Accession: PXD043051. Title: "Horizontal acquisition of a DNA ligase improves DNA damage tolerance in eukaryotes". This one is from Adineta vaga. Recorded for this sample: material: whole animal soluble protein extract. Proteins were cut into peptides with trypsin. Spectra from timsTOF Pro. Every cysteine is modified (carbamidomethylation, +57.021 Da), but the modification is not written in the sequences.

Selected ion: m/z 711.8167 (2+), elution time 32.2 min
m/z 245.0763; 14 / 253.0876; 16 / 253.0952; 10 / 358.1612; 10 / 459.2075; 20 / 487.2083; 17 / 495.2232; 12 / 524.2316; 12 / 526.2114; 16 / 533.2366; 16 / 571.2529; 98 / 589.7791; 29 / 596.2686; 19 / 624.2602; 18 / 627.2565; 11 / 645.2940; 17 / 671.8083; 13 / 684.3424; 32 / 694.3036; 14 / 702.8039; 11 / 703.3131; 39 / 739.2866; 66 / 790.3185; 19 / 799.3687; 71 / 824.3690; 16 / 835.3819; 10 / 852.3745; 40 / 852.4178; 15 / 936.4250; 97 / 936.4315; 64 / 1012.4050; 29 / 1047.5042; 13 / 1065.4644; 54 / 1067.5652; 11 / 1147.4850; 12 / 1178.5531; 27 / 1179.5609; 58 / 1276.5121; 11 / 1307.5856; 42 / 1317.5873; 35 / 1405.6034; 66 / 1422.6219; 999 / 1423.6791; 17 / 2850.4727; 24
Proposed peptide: DEIEHDICYTK
Est. probability: 0.99
PTMs: only the fixed ones | Calculated monoisotopic mass: 1421.6133 Da | Precursor mass error: +3.9 ppm | Cleavages seen: 9 of 10 | Observed mass: 1421.619 Da | Residues the ladder does not order: Y9-T10
Peaks accounted for:
1422.6219 parent+
571.2529 y4+
936.4250 y7+
799.3687 y6+
739.2866 b6+
1065.4644 y8+
1307.5856 y10+
852.3745 b7+
684.3424 y5+
1012.4050 b8+
589.7791 y9++
1178.5531 y9+
459.2075 a4+
596.2686 a5+
624.2602 b5+
645.2940 y10-H2O++
487.2083 b4+
533.2366 y8++
526.2114 int HDIC
245.0763 b2+
495.2232 int IEHD
524.2316 y8-H2O++
1276.5121 b10+
702.8039 parent-H2O++
358.1612 b3+